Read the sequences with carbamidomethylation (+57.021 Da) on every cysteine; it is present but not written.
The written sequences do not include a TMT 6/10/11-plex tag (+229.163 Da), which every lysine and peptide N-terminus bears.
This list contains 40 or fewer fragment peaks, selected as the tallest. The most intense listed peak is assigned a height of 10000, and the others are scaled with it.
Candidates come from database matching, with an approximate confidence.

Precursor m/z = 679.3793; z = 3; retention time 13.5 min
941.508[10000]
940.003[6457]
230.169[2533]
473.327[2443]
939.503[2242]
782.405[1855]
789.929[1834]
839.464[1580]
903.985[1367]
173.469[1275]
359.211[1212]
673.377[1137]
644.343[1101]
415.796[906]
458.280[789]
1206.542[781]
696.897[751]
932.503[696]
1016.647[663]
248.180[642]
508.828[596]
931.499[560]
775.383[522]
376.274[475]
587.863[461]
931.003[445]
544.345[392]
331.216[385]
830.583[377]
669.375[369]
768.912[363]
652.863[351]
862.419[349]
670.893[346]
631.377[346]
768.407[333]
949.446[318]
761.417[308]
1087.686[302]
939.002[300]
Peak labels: y1 at 376.274, y2 at 473.327, y3 at 830.583, y3^2 at 415.796, y5 at 1016.647, y5^2 at 508.828, y6 at 1087.686, y6^2 at 544.345, y7^2 at 587.863, y8^2 at 631.377, y9^2 at 696.897, y10^2 at 761.417, y11^2 at 789.929, y12^2 at 839.464, b1 at 359.211, b2 at 458.280, b4 at 644.343, b5 at 775.383, b6 at 862.419, b7 at 949.446, b10 at 1206.542, b11^2 at 782.405, a1 at 331.216, precursor-H2O^3 at 673.377, whole tag at 230.169
Best candidate: EVGEMSSAGEKPK
Confidence: 0.99
Formula: C79[13C]12H153N18[15N]3O28S | Calculated monoisotopic mass: 2035.1228 Da | Precursor mass error: -3.3 ppm | Explained intensity: 47% | Cleavages seen: 11 of 12 | Observed mass: 2035.116 Da

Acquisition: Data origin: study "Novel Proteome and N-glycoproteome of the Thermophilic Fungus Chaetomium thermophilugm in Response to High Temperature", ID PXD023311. The analysed material came from Thermochaetoides thermophila. The digesting enzyme was trypsin. Acquisition: HCD on Q Exactive Plus.